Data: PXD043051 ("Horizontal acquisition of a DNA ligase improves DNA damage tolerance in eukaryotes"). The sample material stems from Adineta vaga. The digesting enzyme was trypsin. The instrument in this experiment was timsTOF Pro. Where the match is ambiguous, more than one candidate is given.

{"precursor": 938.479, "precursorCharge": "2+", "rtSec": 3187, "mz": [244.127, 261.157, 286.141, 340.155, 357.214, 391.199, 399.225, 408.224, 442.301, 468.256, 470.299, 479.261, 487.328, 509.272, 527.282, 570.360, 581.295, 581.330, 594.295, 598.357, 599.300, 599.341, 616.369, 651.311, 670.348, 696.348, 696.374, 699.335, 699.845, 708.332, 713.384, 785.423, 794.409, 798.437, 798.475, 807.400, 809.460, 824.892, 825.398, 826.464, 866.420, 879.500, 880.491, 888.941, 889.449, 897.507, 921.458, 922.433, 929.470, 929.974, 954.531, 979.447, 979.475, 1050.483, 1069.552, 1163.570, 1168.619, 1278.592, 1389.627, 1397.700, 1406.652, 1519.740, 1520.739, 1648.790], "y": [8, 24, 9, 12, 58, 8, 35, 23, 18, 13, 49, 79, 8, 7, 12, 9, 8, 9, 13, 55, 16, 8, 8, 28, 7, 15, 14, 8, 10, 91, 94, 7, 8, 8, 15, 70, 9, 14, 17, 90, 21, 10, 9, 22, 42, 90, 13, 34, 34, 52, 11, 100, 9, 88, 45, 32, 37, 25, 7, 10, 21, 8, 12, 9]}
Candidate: VKQ(deam)IQDLAGDVGGDAFNK
Assignment confidence: near certain
Chemical formula: C81H130N22O29; Backbone bonds with an ion: 16 of 17; Measured neutral mass: 1874.943 Da; Residues whose order the peaks leave open: N17-K18
Explained peaks:
- 244.127: y(2)-NH3
- 261.157: y(2)
- 357.214: b(3)
- 391.199: y(3)-NH3
- 408.224: y(3)
- 442.301: a(4)
- 470.299: b(4)
- 479.261: y(4)
- 570.360: a(5)
- 581.330: b(5)-NH3
- 594.295: y(5)
- 598.357: b(5)
- 651.311: y(6)
- 696.348: b(6)-NH3
- 708.332: y(7)
- 713.384: b(6)
- 798.475: a(7)
- 807.400: y(8)
- 824.892: y(16)(2+)
- 825.398: y(16)(2+)+i
- 826.464: b(7)
- 879.500: b(8)-H2O
- 880.491: b(8)-NH3
- 888.941: y(17)(2+)
- 889.449: y(17)(2+)+i
- 897.507: b(8)
- 922.433: y(9)
- 929.470: precursor-H2O(2+)
- 929.974: precursor-NH3(2+)
- 954.531: b(9)
- 979.447: y(10)
- 1050.483: y(11)
- 1069.552: b(10)
- 1163.570: y(12)
- 1168.619: b(11)
- 1278.592: y(13)
- 1389.627: y(14)-NH3
- 1397.700: b(14)
- 1406.652: y(14)
- 1519.740: y(15)
- 1520.739: y(15)+i
- 1648.790: y(16)